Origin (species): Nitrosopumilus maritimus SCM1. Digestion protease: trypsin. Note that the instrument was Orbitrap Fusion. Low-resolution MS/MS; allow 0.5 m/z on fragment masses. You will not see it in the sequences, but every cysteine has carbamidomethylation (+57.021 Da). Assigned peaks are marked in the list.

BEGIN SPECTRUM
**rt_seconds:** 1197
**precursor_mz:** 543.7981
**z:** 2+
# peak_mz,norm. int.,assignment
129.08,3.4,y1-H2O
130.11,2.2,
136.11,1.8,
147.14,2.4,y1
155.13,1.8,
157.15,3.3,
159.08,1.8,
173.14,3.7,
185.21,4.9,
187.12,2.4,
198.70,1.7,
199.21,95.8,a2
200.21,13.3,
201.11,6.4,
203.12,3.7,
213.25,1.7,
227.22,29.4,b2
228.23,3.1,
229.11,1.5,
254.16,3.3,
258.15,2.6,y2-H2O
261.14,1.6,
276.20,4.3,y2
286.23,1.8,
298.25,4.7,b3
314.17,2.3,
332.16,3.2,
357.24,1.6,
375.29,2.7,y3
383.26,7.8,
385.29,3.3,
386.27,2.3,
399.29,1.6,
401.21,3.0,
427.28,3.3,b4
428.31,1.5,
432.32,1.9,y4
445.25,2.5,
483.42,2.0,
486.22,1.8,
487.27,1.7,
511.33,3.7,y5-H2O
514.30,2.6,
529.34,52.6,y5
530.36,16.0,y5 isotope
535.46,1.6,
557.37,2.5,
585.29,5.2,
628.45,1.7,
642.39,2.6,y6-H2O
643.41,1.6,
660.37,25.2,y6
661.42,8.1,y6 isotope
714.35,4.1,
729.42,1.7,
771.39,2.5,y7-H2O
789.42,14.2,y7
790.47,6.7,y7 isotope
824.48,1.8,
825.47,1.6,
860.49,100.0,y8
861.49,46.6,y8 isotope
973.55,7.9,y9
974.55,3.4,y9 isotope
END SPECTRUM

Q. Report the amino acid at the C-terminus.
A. Residue: lysine (K).

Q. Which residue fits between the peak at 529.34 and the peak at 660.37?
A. Gap: 131.03 | Match: methionine (M) | Residue mass: 131.04

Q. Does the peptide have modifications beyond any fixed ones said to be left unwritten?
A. No.

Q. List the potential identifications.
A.
#1 LIAEMPGVEK	99%

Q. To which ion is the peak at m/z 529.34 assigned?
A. The ion at m/z 529.34 is y5, corresponding to the last 5 residues (PGVEK), charge 1+.

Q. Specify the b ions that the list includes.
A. b2, b3 and b4.

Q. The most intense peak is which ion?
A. mz=860.49; ion=y8; description=the last 8 residues (AEMPGVEK), charge 1+

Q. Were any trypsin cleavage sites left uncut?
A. No missed cleavages.